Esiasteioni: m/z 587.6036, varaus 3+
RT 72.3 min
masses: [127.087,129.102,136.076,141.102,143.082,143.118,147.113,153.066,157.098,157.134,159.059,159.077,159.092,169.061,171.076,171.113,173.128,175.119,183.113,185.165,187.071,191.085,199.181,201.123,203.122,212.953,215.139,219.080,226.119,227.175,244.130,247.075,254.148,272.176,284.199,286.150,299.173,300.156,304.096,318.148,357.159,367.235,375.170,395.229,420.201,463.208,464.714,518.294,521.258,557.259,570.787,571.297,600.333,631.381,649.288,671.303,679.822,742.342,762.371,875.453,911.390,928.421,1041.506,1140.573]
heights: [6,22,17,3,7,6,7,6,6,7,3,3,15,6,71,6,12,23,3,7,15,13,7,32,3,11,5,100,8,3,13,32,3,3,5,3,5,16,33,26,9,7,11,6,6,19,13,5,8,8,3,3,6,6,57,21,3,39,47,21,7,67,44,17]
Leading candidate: DMGVSMVIWANHNMR (very strong, 99%)
Monoisotopic mass: 1759.7957 Da
Error: -3.8 ppm
Matched intensity: 52%
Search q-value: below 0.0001
Source protein: phosphoenolpyruvate mutase (DPMN_014775, A0A9D4N7Y8)
Residues: 272-286
Observed mass: 1759.789 Da
Peak identities:
internal GV-CO: 129.102
internal GV: 157.098
imm. W: 159.092
y(1): 175.119
a(2): 219.080
internal GVS-H2O: 226.119
internal GVS: 244.130
b(2): 247.075
b(3): 304.096
internal VSM: 318.148
internal MGVS: 375.170
y(3): 420.201
y(7)++: 464.714
y(8)++: 521.258
y(4): 557.259
y(9)++: 570.787
y(5): 671.303
y(11)++: 679.822
y(6): 742.342
y(7)-NH3: 911.390
y(7): 928.421
y(8): 1041.506
y(9): 1140.573
Probable co-eluting peptide: EGLLLWC(+57.02)QR, charge 2, m/z 587.81; its peaks: b(2) 187.071, b(3) 300.156, y(3) 463.208, y(4) 649.288, y(5) 762.371, y(6) 875.453

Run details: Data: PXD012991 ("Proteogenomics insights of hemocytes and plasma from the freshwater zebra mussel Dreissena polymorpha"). Sample organism: Dreissena polymorpha. enzyme=trypsin. Spectra were acquired on Q Exactive.